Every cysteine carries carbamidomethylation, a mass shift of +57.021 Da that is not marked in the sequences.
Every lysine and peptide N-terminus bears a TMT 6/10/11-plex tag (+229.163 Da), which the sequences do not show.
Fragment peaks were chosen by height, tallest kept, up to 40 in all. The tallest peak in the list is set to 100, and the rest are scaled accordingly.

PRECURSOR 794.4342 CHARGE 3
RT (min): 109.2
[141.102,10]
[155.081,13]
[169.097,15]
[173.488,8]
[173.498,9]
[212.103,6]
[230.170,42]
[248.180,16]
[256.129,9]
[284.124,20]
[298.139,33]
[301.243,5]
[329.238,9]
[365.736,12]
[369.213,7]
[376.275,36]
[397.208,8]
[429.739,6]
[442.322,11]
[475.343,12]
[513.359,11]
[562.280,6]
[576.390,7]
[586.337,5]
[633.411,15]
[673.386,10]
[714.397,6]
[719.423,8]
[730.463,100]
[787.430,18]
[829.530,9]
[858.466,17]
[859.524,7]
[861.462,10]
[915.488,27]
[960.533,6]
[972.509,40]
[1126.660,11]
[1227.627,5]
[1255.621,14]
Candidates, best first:
1) VLACNAGGPGEPAEVPGTVK (prob. 0.99)
Mods: only the fixed ones | Elemental formula: C98[13C]8H175N25[15N]2O32S | Precursor mass error: -0.8 ppm | Backbone bonds with an ion: 15 of 19 | Residues the ladder does not order: P9-E11, P12-E14
Fragment assignments: 141.102 [int PA-CO], 155.081 [int GP], 169.097 [int PA], 212.103 [int GGP], 230.170 [whole tag], 256.129 [int PGT], 284.124 [int PGE], 298.139 [int EPA], 301.243 [a1], 329.238 [b1], 365.736 [y5^2], 376.275 [y1], 397.208 [int PAEV], 442.322 [b2], 475.343 [y2], 513.359 [b3], 576.390 [y3], 633.411 [y4], 673.386 [b4], 730.463 [y5], 787.430 [b5], 829.530 [y6], 858.466 [b6], 915.488 [b7], 972.509 [b8], 1126.660 [y9], 1227.627 [a11], 1255.621 [b11]

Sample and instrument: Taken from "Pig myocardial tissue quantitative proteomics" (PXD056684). The sample was obtained from Sus scrofa domesticus. Recorded for this sample: strain: Large White; material: myocardial tissue. enzyme=trypsin. Spectra from Orbitrap Fusion, fragmentation method HCD.